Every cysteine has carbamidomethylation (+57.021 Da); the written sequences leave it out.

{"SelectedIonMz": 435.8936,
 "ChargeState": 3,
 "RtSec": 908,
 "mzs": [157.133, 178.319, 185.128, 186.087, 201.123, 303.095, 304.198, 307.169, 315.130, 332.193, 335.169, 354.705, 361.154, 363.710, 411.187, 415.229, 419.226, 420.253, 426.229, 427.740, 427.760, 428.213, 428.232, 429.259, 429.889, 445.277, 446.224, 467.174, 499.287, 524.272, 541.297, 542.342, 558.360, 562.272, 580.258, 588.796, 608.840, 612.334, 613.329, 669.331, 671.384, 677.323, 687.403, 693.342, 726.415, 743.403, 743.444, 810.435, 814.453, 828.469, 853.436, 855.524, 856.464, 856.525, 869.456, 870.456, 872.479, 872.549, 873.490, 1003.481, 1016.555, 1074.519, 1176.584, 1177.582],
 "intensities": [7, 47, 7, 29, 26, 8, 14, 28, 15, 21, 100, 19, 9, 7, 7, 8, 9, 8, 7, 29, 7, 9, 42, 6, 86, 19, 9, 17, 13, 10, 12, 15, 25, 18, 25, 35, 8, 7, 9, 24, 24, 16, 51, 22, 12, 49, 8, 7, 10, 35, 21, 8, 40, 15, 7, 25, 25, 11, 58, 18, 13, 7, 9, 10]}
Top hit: KSAQPTLICCK, probability 0.99
Mods: only the fixed ones
Monoisotopic mass: 1304.6581 Da
Precursor error: +0.7 ppm
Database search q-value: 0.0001
Observed mass: 1304.659 Da
Order taken from the database: K1-S2, P5-T6
Assigned peaks: 304.198: c3 | 307.169: b6(2+) | 354.705: b7-H2O(2+) | 363.710: b7(2+) | 415.229: b4 | 420.253: b8(2+) | 429.889: prec-H2O(3+) | 446.224: y7(2+) | 467.174: y3 | 580.258: y4 | 588.796: c10(2+) | 613.329: b6 | 677.323: z5 | 693.342: y5 | 726.415: b7 | 743.444: c7 | 856.525: c8 | 1003.481: z8 | 1016.555: c9 | 1074.519: z9 | 1176.584: c10 | 1177.582: c10+i
Probable second peptide in the scan: ANELLANK, charge 2, m/z 436.75; its peaks: 186.087: b2 | 315.130: b3 | 332.193: y3 | 428.213: b4 | 445.277: y4 | 541.297: b5 | 558.360: y5 | 612.334: b6 | 687.403: y6

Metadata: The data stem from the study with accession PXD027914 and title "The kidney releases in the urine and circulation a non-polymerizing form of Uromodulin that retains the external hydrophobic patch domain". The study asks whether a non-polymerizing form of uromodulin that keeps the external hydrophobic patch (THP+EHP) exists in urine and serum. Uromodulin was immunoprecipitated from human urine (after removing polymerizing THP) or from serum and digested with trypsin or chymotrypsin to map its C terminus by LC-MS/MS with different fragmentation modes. Sample details: organism: Homo sapiens; method: Orbitrap Fusion Lumos, trypsin digest, EThcD. Cleavage enzyme: trypsin. Ions fragmented via EThcD.